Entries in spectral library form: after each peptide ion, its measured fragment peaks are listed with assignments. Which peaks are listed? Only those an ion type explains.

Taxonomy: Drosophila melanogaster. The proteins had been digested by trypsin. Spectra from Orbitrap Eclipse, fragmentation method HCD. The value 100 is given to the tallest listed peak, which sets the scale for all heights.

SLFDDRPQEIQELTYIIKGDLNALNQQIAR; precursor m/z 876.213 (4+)
mz 173.128 abund 100 [a2]; mz 175.119 abund 14 [y1]; mz 201.123 abund 36 [b2]; mz 215.139 abund 11 [int(LT)]; mz 242.149 abund 10 [int(IQ)];
mz 246.155 abund 16 [y2]; mz 258.109 abund 10 [int(QE)]; mz 359.240 abund 18 [y3]; mz 371.192 abund 11 [int(QEI)]; mz 378.204 abund 15 [int(LTY)];
mz 487.298 abund 26 [y4]; mz 544.754 abund 17 [b9^2]; mz 615.355 abund 21 [y5]; mz 720.900 abund 27 [y13^2]; mz 729.398 abund 87 [y6];
mz 729.846 abund 17 [b12^2]; mz 777.448 abund 8 [y14^2]; mz 777.943 abund 9 [y14^2 M+1]; mz 833.983 abund 17 [y15^2]; mz 842.480 abund 21 [y7];
mz 913.521 abund 10 [y8]; mz 915.517 abund 17 [y16^2]; mz 966.037 abund 21 [y17^2]; mz 966.535 abund 32 [y17^2 M+1]; mz 1022.577 abund 14 [y18^2];
mz 1027.564 abund 18 [y9]; mz 1078.592 abund 8 [y19-17^2]; mz 1088.498 abund 34 [b9]; mz 1101.245 abund 11 [y28^3]; mz 1101.574 abund 31 [y28^3 M+1];
mz 1140.646 abund 15 [y10]; mz 1151.124 abund 10 [y20^2]; mz 1201.585 abund 41 [b10]; mz 1295.659 abund 12 [y12-17]; mz 1312.694 abund 52 [y12];
mz 1329.638 abund 13 [b11]; mz 1440.787 abund 13 [y13]; mz 1441.797 abund 13 [y13 M+1]; mz 1458.685 abund 13 [b12]
Match probability: 0.99

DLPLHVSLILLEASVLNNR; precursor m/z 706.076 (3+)
mz 175.119 abund 28 [y1]; mz 199.180 abund 19 [int(LI-28)]; mz 201.123 abund 23 [a2]; mz 215.139 abund 20 [int(LE-28)]; mz 227.175 abund 24 [int(LI)];
mz 229.118 abund 11 [b2]; mz 243.133 abund 22 [int(LE)]; mz 403.204 abund 33 [y3]; mz 494.794 abund 18 [b9^2]; mz 516.288 abund 91 [y4];
mz 551.337 abund 26 [b10^2]; mz 615.357 abund 37 [y5]; mz 647.384 abund 10 [a6]; mz 675.381 abund 20 [b6]; mz 702.388 abund 83 [y6];
mz 762.411 abund 14 [b7]; mz 773.425 abund 79 [y7]; mz 857.485 abund 25 [b8-18]; mz 875.496 abund 43 [b8]; mz 884.459 abund 18 [y8-18];
mz 885.448 abund 10 [y8-17]; mz 902.467 abund 75 [y8]; mz 988.580 abund 100 [b9]; mz 1015.550 abund 25 [y9]; mz 1101.663 abund 79 [b10];
mz 1128.634 abund 8 [y10]; mz 1214.752 abund 10 [b11]
Match probability: 0.99